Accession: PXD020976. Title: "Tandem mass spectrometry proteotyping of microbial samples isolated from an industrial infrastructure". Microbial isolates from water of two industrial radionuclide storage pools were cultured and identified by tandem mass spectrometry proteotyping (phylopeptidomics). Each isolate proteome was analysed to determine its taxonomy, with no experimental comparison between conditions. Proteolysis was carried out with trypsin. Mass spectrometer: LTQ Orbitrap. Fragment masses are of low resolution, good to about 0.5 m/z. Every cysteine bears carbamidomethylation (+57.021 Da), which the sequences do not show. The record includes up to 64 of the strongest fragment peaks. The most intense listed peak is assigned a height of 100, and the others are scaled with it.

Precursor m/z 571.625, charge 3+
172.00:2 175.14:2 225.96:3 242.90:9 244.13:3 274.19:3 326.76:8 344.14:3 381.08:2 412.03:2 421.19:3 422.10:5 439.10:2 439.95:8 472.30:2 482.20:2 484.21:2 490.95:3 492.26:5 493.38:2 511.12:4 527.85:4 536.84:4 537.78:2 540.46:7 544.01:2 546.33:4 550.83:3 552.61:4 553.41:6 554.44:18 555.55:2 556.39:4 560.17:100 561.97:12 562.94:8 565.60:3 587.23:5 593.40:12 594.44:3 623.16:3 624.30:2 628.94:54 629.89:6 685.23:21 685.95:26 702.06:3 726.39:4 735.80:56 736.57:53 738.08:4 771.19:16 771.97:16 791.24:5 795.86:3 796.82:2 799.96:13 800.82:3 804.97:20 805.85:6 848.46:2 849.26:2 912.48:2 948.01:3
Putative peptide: NGATLAIEEFNATHPK
Estimated confidence: 0.99
Molecular formula: C75H117N21O25
Cleavages seen: 10 of 15
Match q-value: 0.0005
Observed mass: 1711.853 Da
Fragment assignments: {"172.00": "b2", "242.90": "b3", "344.14": "b4", "381.08": "y3", "472.30": "y8^2", "536.84": "y9^2", "553.41": "y5", "593.40": "y10^2", "628.94": "y11^2", "685.23": "y12^2", "735.80": "y13^2 or b14^2", "771.19": "y14^2", "799.96": "y15^2"}